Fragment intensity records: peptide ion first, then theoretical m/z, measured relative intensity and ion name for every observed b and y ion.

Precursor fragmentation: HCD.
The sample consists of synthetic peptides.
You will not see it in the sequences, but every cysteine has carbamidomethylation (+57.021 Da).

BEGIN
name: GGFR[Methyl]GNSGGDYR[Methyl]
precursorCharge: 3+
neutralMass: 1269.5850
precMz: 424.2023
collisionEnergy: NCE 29
352.198,100.0[y2]  524.246,34.0[y4]
581.268,34.0[y5]  467.225,22.0[y3]
603.300,19.0[b6]  189.135,12.0[y1]
489.257,10.0[b5]  505.244,9.0[y9^2+]
668.300,8.0[y6]  115.050,7.0[b2]
578.778,7.0[y10^2+]  690.332,5.0[b7]
234.116,2.0[y3^2+]  262.627,2.0[y4^2+]
334.654,2.0[y6^2+]  432.235,2.0[b4]
291.138,1.0[y5^2+]
END

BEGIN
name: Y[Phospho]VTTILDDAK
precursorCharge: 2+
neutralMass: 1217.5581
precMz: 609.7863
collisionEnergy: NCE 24
876.467,100.0[y8]  561.288,65.0[y5]
775.420,38.0[y7]  343.105,31.0[b2]
674.372,30.0[y6]  444.153,25.0[b3]
448.204,15.0[y4]  545.201,8.0[b4]
218.150,7.0[y2]  147.113,6.0[y1]
333.177,5.0[y3]  438.737,5.0[y8^2+]
658.285,5.0[b5]  771.369,3.0[b6]
975.536,3.0[y9]
END

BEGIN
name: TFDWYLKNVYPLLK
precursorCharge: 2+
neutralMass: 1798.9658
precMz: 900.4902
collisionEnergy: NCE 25
470.334,100.0[y4]  718.919,83.0[y11^2+]
1330.647,61.0[b10]  846.508,53.0[y7]
974.603,51.0[y8]  776.432,49.0[y12^2+]
1087.687,49.0[y9]  260.197,40.0[y2]
1250.751,38.0[y10]  713.293,32.0[b5]
633.397,29.0[y5]  364.150,28.0[b3]
1167.583,28.0[b9]  147.113,27.0[y1]
826.377,27.0[b6]  550.230,23.0[b4]
714.353,16.0[b11^2+]  1540.783,15.0[b12]
1551.857,15.0[y12]  770.895,14.0[b12^2+]
249.123,13.0[b2]  1653.868,11.0[b13]
1068.515,10.0[b8]  625.879,8.0[y10^2+]
665.827,8.0[b10^2+]  373.281,6.0[y3]
584.295,6.0[b9^2+]  849.966,6.0[y13^2+]
954.472,6.0[b7]  732.465,5.0[y6]
1436.830,5.0[y11]
END

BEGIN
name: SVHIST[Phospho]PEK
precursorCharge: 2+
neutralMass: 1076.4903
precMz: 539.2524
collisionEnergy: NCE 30
446.202,100.0[y7^2+]  324.167,55.0[b3]
373.208,41.0[y3]  147.113,29.0[y1]
754.338,26.0[y6]  891.397,21.0[y7]
641.254,17.0[y5]  437.251,16.0[b4]
187.108,10.0[b2]  495.736,7.0[y8^2+]
END

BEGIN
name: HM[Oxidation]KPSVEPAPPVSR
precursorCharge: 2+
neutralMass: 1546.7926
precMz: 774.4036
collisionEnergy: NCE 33
1135.611,100.0[y11]  285.102,46.0[b2]
723.415,36.0[y7]  1263.706,33.0[y12]
632.356,23.0[y12^2+]  413.197,19.0[b3]
555.325,13.0[y5]  852.457,12.0[y8]
175.119,10.0[y1]  705.874,10.0[y13^2+]
1038.558,8.0[y10]  568.309,6.0[y11^2+]
825.392,6.0[b7]  951.526,4.0[y9]
993.482,4.0[b9]  626.362,2.0[y6]
696.350,2.0[b6]  262.151,1.0[y2]
1410.741,1.0[y13]
END

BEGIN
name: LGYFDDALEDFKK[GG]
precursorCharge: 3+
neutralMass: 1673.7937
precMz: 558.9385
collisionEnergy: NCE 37
389.251,100.0[y2]  261.156,81.0[y1]
536.319,81.0[y3]  651.346,59.0[y4]
780.389,55.0[y5]  334.176,34.0[b3]
171.113,29.0[b2]  893.473,22.0[y6]
596.271,16.0[b5]  711.298,14.0[b6]
1194.564,11.0[y9]  782.336,9.0[b7]
964.510,8.0[y7]  1079.537,8.0[y8]
481.245,5.0[b4]  1341.632,2.0[y10]
268.663,1.0[y3^2+]
END

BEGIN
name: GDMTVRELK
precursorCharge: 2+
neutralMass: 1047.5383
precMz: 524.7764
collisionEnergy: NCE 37
745.457,100.0[y6]  644.409,48.0[y5]
147.113,47.0[y1]  789.356,38.0[b7]
876.497,30.0[y7]  260.197,29.0[y2]
545.341,25.0[y4]  438.752,24.0[y7^2+]
173.056,19.0[b2]  660.313,19.0[b6]
902.440,10.0[b8]  373.232,9.0[y6^2+]
304.096,8.0[b3]  496.266,8.0[y8^2+]
405.144,7.0[b4]  389.239,3.0[y3]
322.708,1.0[y5^2+]
END

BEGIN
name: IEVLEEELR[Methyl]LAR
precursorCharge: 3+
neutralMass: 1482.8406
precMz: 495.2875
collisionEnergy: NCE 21
621.364,100.0[y10^2+]  243.134,28.0[b2]
571.830,27.0[y9^2+]  685.886,26.0[y11^2+]
515.288,10.0[y8^2+]  342.202,5.0[b3]
450.767,3.0[y7^2+]  321.724,1.0[y5^2+]
455.286,1.0[b4]
END